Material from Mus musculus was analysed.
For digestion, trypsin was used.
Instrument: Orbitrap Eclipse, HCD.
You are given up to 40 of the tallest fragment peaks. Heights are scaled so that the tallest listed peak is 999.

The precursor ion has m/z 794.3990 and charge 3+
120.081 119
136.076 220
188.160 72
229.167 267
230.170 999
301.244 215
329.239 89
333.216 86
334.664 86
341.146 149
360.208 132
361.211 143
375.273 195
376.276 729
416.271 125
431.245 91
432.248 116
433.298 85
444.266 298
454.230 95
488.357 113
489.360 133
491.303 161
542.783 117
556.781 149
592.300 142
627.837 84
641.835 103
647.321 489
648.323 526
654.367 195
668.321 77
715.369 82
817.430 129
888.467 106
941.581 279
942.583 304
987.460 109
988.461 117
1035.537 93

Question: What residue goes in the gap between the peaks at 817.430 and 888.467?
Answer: The residue mass of alanine (A) is 71.037, which matches the gap of 71.037.

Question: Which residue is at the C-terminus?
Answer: Residue: lysine (K).

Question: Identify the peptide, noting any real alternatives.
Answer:
* [+229.1629]-VDM[+15.9949]RDGQEAVFAYYDK[+229.1629] (99%)

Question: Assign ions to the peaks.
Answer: 120.081 is imm(F), 136.076 is imm(Y), 230.170 is intact tag, 301.244 is a1, 329.239 is b1, 376.276 is y1, 416.271 is a2, 444.266 is b2, 491.303 is y2, 654.367 is y3, 817.430 is y4, 888.467 is y5, 1035.537 is y6

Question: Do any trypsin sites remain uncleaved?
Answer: 1 left uncut: after R4.